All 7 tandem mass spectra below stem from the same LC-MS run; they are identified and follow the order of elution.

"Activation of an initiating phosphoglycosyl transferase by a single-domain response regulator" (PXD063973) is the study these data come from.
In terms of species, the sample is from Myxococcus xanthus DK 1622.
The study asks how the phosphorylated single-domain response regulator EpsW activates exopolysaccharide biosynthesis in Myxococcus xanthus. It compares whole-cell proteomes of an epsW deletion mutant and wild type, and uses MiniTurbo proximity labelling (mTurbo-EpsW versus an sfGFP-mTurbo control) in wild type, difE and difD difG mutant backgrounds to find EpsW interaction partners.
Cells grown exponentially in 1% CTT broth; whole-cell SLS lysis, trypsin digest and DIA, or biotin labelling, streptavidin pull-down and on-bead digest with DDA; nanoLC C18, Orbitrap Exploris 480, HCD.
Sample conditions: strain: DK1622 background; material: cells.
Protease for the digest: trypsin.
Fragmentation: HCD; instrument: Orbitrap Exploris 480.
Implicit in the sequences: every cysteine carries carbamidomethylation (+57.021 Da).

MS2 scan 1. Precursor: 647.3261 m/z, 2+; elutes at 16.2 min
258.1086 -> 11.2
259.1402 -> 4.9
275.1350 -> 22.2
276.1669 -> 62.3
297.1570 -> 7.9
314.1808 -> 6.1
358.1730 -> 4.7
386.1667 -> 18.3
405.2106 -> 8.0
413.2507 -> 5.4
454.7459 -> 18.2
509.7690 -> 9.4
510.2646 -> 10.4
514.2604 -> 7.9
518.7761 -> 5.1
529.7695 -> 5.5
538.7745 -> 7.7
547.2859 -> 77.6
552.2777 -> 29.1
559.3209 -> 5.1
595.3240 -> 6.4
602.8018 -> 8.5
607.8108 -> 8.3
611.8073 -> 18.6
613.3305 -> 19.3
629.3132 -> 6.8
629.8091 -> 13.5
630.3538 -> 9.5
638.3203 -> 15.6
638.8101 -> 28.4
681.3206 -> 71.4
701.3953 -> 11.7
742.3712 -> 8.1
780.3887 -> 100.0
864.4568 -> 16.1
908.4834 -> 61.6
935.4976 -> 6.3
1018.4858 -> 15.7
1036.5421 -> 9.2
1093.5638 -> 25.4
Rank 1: GAETAYAASVTPR
Confidence: firm
Share of listed intensity explained: 20%
Source protein: Aminopeptidase (MXAN_1197, Q1DD17)
Observed mass: 1292.638 Da
Residues whose order the peaks leave open: G1-E3, S9-R13
Identified fragments: 638.8101 [precursor-NH3(2+)] | 613.3305 [y6-NH3] | 864.4568 [y8] | 638.3203 [precursor-H2O(2+)] | 701.3953 [y7] | 258.1086 [b3] | 510.2646 [y10-NH3(2+)] | 630.3538 [y6] | 509.7690 [y10-H2O(2+)] | 1036.5421 [y10] | 935.4976 [y9] | 559.3209 [y5] | 518.7761 [y10(2+)]

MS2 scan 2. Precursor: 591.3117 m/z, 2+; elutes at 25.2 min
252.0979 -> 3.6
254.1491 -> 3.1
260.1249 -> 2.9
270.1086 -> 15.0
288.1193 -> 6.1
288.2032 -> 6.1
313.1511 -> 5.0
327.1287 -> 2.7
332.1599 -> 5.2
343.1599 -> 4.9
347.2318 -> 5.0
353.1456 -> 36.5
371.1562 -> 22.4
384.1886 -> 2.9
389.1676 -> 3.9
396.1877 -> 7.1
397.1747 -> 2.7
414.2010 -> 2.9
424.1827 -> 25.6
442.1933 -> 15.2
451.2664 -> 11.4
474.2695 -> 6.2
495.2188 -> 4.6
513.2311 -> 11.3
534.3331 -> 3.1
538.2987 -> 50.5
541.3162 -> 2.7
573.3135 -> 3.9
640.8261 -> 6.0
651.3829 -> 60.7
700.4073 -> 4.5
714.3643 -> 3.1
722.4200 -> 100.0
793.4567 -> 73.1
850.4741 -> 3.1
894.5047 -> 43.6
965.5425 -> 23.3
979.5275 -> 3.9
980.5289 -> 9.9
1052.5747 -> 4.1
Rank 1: ESATAALSYLR
Confidence: firm
Share of listed intensity explained: 75%
Observed mass: 1180.609 Da
Residues whose order the peaks leave open: L10-R11
Identified fragments: 722.4200 [y6] | 793.4567 [y7] | 651.3829 [y5] | 538.2987 [y4] | 894.5047 [y8] | 965.5425 [y9] | 371.1562 [b4-H2O] | 442.1933 [b5-H2O] | 270.1086 [b3-H2O] | 451.2664 [y3] | 513.2311 [b6-H2O] | 474.2695 [y9-H2O(2+)] | 288.2032 [y2] | 288.1193 [b3] | 1052.5747 [y10] | 389.1676 [b4] | 260.1249 [a3]

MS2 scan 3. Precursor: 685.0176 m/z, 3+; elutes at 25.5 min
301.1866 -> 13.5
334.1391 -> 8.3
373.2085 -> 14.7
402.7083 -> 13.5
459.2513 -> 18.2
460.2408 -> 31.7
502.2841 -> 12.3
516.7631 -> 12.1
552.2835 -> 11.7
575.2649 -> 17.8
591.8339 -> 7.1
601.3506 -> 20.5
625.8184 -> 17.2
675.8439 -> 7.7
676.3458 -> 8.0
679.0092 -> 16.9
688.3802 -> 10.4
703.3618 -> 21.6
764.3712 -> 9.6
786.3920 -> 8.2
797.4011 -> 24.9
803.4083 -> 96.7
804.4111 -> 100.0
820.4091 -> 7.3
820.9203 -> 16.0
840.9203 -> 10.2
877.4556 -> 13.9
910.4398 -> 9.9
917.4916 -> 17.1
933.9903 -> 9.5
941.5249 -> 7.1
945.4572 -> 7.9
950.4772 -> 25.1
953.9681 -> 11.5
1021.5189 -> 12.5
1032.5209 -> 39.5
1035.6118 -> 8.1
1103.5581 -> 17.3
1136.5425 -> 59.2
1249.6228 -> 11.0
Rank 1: RLMTVSDFADITKDSPEK
Confidence: good
Share of listed intensity explained: 86%
Source protein: Large ribosomal subunit protein uL2 (rplB, Q1D772)
Observed mass: 2052.031 Da
Residues whose order the peaks leave open: R1-T4, P16-E17
Identified fragments: 804.4111 [y7] | 803.4083 [b7] | 1136.5425 [b10] | 1032.5209 [y9] | 460.2408 [y4] | 950.4772 [b8] | 797.4011 [b14(2+)] | 703.3618 [y6] | 601.3506 [b5] | 459.2513 [y8(2+)] | 575.2649 [y5] | 1103.5581 [y10] | 625.8184 [y11(2+)] | 917.4916 [y8] | 679.0092 [precursor-H2O(3+)] | 373.2085 [y3] | 402.7083 [y7(2+)] | 1021.5189 [b9] | 502.2841 [b4] | 516.7631 [y9(2+)] | 552.2835 [y10(2+)] | 953.9681 [b17(2+)] | 1249.6228 [b11] | 688.3802 [b6] | 840.9203 [b15(2+)] | 334.1391 [internal DFA] | 676.3458 [b12(2+) 13C] | 945.4572 [b17-NH3(2+)] | 675.8439 [b12(2+)]

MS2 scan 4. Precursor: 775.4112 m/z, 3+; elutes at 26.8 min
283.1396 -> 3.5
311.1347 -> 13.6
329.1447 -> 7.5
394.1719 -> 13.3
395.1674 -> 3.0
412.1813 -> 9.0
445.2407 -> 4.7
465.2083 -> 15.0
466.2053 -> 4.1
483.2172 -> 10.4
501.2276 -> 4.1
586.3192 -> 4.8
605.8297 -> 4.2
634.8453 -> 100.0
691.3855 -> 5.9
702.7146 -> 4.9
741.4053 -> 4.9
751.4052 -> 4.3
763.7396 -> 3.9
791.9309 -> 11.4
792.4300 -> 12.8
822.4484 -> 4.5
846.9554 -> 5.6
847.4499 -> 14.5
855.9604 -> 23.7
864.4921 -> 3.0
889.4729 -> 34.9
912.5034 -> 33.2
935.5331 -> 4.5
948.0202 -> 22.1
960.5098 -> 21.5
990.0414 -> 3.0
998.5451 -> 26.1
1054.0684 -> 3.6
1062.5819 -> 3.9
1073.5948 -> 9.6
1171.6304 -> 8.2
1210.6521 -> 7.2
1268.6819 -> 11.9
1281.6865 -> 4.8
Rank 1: EAQTAIQTSLAHLAPSTQTSIR
Confidence: firm
Share of listed intensity explained: 60%
Source protein: Peptidase, M4 (Thermolysin) family (MXAN_2754, Q1D8Q2)
Observed mass: 2323.212 Da
Residues whose order the peaks leave open: E1-A2, S9-L10, P15-R22
Identified fragments: 889.4729 [y8] | 912.5034 [y17(2+)] | 998.5451 [y19(2+)] | 855.9604 [y16(2+)] | 948.0202 [y18(2+)] | 960.5098 [y9] | 847.4499 [y16-NH3(2+)] | 311.1347 [b3-H2O] | 792.4300 [y15(2+) 13C] | 791.9309 [y15(2+)] | 483.2172 [b5-H2O] | 1073.5948 [y10] | 412.1813 [b4-H2O] | 329.1447 [b3] | 1210.6521 [y11] | 846.9554 [y16-H2O(2+)] | 741.4053 [y14(2+)] | 1281.6865 [y12] | 445.2407 [y8(2+)] | 605.8297 [y11(2+)] | 501.2276 [b5] | 1062.5819 [y20(2+)] | 1054.0684 [y20-NH3(2+)]

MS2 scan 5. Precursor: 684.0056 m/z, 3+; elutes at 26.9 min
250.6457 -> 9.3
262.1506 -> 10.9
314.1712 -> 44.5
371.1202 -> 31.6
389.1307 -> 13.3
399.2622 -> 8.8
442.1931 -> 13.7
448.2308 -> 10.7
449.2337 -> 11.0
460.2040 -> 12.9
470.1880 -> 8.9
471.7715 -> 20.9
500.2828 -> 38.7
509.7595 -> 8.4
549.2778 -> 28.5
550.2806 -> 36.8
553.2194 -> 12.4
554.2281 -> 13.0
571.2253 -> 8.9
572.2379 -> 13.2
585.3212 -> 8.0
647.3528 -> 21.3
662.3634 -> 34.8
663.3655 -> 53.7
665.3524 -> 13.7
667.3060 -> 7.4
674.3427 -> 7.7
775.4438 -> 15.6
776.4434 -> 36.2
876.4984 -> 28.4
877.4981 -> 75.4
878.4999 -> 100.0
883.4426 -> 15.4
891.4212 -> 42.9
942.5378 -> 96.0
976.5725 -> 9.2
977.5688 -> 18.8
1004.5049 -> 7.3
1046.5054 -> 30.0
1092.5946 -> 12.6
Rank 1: AVQLHGGYGYIDEFPVER
Confidence: good
Share of listed intensity explained: 17%
Source protein: Cyclohex-1-ene-1-carbonyl-CoA dehydrogenase (acdA, Q1D5U6)
Observed mass: 2048.995 Da
Residues whose order the peaks leave open: A1-G9, D12-E13, P15-R18
Identified fragments: 891.4212 [y7] | 500.2828 [y4] | 1046.5054 [b10] | 647.3528 [y5] | 883.4426 [b9] | 250.6457 [y4(2+)] | 1004.5049 [y8]

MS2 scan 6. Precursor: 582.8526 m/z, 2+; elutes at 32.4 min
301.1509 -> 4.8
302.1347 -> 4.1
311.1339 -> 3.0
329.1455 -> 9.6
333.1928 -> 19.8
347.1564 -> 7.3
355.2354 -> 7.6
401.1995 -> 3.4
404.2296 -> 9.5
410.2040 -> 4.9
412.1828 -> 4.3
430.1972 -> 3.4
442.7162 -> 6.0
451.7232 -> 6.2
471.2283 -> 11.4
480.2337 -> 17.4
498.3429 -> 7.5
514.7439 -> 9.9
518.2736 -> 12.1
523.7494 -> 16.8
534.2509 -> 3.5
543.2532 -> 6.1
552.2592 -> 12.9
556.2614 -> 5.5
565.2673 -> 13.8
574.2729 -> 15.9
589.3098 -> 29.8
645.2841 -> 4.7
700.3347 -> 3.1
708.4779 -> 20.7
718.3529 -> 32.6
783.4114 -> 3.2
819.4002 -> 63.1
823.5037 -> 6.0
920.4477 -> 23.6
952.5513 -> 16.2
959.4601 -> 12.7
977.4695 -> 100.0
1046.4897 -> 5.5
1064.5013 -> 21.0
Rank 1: LVEDPIPLLR
Confidence: good
Share of listed intensity explained: 9%
Source protein: Radical SAM domain protein (MXAN_5172, Q1D1Z8)
Observed mass: 1163.691 Da
Residues whose order the peaks leave open: L1-V2, P5-I6, P7-R10
Identified fragments: 708.4779 [y6] | 952.5513 [y8] | 498.3429 [y4] | 823.5037 [y7]

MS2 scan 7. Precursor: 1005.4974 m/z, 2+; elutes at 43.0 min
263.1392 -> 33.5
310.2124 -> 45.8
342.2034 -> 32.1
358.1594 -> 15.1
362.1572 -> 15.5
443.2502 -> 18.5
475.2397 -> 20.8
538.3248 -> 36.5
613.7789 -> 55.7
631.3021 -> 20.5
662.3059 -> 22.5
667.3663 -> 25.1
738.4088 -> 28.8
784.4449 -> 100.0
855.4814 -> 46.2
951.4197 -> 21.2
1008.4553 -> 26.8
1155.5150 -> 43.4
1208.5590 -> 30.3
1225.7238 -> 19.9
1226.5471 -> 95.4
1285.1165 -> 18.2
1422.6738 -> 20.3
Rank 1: YVLASCDAAGFAPVLLDEV
Confidence: good
Share of listed intensity explained: 70%
Source protein: Metallophosphoesterase (MXAN_0344, Q1DFF5)
Observed mass: 2008.980 Da
Residues whose order the peaks leave open: Y1-V2, L3-A9, G10-F11, P13-V14, D17-V19
Identified fragments: 784.4449 [y7] | 1226.5471 [b12] | 855.4814 [y8] | 310.2124 [internal PVL] | 1155.5150 [b11] | 538.3248 [internal PVLLD] | 263.1392 [b2] | 342.2034 [internal LLD] | 667.3663 [internal PVLLDE] | 951.4197 [b9] | 475.2397 [y4] | 1422.6738 [b14] | 362.1572 [y3] | 358.1594 [internal LDE]